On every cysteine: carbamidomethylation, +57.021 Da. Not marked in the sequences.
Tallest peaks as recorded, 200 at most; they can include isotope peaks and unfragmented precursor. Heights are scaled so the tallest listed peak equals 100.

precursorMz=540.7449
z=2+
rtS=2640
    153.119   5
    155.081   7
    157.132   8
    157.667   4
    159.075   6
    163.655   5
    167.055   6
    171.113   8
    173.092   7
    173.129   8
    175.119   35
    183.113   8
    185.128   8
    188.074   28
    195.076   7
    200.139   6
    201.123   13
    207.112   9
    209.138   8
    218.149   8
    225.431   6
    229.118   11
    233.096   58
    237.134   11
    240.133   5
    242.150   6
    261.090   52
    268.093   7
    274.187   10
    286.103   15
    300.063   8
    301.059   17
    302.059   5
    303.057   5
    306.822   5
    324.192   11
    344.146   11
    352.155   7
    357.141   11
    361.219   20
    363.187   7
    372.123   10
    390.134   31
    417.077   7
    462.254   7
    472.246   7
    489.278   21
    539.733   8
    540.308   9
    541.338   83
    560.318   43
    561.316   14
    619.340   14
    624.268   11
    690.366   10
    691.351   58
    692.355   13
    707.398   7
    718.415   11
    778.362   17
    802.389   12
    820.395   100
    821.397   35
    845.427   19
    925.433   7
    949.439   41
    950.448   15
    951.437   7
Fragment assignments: 175.119 = y1 | 274.187 = y2 | 361.219 = y3 | 489.278 = y4 | 560.318 = y5 | 691.351 = y6 | 820.395 = y7 | 949.439 = y8 | 261.090 = b2 | 390.134 = b3 | 472.246 = y4-NH3 | 802.389 = y7-H2O | 372.123 = b3-H2O | 233.096 = a2 | 561.316 = y5 M+1 | 692.355 = y6 M+1 | 821.397 = y7 M+1 | 950.448 = y8 M+1
Candidate: MEEMAQSVR
Confidence: 99%
Modified residues: none; Chemical formula: C42H73N13O16S2; Bond coverage: 8 of 8; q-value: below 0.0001; Neutral mass: 1079.475 Da; Residues whose order the peaks leave open: none

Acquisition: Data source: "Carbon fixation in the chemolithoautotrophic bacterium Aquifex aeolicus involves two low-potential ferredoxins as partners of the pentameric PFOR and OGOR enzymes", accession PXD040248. Sampled organism(s): Aquifex aeolicus. Proteins were subjected to digestion with trypsin. Fragmentation: HCD; instrument: Q Exactive.